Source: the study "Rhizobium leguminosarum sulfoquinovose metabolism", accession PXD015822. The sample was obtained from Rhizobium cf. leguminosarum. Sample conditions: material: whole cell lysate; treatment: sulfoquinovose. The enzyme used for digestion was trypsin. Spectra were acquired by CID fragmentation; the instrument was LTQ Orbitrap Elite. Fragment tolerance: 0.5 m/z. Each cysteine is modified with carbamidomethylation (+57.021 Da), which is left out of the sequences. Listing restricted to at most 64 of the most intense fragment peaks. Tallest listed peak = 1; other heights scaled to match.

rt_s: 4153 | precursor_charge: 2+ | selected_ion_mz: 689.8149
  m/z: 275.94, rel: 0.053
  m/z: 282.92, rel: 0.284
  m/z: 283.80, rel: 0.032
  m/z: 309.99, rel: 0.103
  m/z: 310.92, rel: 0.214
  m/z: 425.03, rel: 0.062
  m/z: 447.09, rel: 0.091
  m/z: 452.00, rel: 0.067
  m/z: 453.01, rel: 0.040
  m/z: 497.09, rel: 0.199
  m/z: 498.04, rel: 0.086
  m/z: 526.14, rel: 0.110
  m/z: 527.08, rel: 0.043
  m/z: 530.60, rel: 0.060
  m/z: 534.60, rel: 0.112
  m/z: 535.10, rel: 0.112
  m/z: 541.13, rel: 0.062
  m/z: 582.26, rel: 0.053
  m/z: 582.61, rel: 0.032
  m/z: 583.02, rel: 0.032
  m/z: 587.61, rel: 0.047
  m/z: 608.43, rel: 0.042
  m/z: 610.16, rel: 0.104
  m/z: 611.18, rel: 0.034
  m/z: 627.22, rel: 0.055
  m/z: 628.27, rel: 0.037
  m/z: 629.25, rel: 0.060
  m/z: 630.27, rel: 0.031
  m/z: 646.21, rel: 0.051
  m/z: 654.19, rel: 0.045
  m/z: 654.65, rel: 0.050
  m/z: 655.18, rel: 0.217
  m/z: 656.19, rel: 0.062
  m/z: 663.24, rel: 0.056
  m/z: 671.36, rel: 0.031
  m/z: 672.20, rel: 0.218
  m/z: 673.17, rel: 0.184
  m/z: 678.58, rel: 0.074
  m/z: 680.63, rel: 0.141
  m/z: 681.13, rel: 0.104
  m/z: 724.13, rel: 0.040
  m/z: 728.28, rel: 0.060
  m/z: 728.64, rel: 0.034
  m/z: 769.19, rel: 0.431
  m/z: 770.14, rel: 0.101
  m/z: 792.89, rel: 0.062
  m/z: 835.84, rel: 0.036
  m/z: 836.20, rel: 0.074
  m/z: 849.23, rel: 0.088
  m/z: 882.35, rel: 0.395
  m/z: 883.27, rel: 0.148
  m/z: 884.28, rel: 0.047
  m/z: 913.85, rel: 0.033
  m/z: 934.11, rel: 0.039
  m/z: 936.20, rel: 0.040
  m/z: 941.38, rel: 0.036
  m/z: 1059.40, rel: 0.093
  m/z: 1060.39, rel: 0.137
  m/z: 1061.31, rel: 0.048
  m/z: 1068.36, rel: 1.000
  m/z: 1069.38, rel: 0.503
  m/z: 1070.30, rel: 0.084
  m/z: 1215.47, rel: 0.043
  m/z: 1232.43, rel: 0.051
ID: YFWINETDYK
Posterior probability: 0.90
PTMs: none; Elemental formula: C67H87N13O19; Theoretical neutral mass: 1377.6241 Da; Error: -6.4 ppm; Bond coverage: 8 of 9; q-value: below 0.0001; Residues the ladder does not order: Y1-F2
Matched peaks: 282.92 [a2], 309.99 [y2], 310.92 [b2], 425.03 [y3], 497.09 [b3], 498.04 [b3 isotope], 526.14 [y4], 527.08 [y4 isotope], 535.10 [y8++], 582.26 [a4], 610.16 [b4], 611.18 [b4 isotope], 655.18 [y5], 656.19 [y5 isotope], 680.63 [prec-H2O++], 724.13 [b5], 769.19 [y6], 770.14 [y6 isotope], 836.20 [b6-NH3], 882.35 [y7], 883.27 [y7 isotope], 936.20 [b7-H2O], 1068.36 [y8], 1232.43 [b9]